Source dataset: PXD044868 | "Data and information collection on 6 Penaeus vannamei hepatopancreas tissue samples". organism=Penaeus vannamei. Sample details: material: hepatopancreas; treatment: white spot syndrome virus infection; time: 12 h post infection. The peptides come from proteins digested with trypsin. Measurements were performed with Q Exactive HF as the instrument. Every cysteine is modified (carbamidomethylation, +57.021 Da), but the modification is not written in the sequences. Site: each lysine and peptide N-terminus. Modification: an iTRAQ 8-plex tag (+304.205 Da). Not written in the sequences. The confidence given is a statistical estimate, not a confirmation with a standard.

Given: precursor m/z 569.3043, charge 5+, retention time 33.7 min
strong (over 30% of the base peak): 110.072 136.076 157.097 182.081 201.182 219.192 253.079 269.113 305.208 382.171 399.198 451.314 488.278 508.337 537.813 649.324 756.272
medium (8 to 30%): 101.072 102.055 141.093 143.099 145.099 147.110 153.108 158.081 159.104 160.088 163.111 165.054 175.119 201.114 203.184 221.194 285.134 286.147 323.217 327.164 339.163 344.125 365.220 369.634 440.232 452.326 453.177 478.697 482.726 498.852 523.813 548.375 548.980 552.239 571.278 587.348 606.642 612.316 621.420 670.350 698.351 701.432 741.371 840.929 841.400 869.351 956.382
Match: TSRPGTAVVYDNDHQFEIGK
Confidence: near certain, 99%
Mods: only the fixed ones; Theoretical neutral mass: 2841.4871 Da; Precursor error: -0.7 ppm; Bond coverage: 10 of 19; Protein: transketolase (C7M84_021151, A0A423SA92); Neutral mass: 2841.485 Da; Residues the ladder does not order: T1-A7, Y10-D13
Peak labels:
imm Q 101.072
imm E 102.055
imm H 110.072
imm Y 136.076
internal-PGTA 327.164
b4-NH3^2 365.220
y1 451.314
b7^2 488.278
y2 508.337
b8^2 537.813
b9^2 587.348
b14^3 606.642
y3 621.420
b15^3 649.324
b16^3 698.351
b17^3 741.371
b13^2 840.929